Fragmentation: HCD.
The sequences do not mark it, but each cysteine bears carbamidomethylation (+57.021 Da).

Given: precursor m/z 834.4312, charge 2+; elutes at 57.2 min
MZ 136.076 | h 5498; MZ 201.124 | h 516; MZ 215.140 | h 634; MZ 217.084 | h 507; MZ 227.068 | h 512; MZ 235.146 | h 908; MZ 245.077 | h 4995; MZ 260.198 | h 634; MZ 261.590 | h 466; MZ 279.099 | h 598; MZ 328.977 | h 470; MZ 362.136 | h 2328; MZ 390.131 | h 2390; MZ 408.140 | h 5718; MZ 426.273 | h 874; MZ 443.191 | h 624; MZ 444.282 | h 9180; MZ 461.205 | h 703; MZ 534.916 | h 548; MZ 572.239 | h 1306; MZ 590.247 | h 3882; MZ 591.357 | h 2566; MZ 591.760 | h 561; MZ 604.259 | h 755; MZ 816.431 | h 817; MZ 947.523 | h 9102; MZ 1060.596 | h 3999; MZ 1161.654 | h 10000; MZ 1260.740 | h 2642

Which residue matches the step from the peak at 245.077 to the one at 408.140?
With a residue mass of 163.063, tyrosine (Y) matches the gap of 163.063.

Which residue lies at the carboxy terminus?
Lysine [K].

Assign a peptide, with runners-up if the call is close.
Q(+0.98)DYVTIIENFPSLK (0.99)

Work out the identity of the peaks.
[(136.076, "Y immonium"), (201.124, "VT internal"), (215.140, "TI internal"), (217.084, "a2"), (227.068, "b2-H2O"), (245.077, "b2"), (260.198, "y2"), (279.099, "DY internal"), (390.131, "b3-H2O"), (408.140, "b3"), (426.273, "y4-H2O"), (444.282, "y4"), (590.247, "b5-H2O"), (591.357, "y5"), (816.431, "y7-H2O"), (947.523, "y8"), (1060.596, "y9"), (1161.654, "y10"), (1260.740, "y11")]

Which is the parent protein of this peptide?
Beta-defensin 127 (DEFB127, Q9H1M4), residues 82 to 95.

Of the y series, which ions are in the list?
y2, y4, y5, y8, y9, y10 and y11.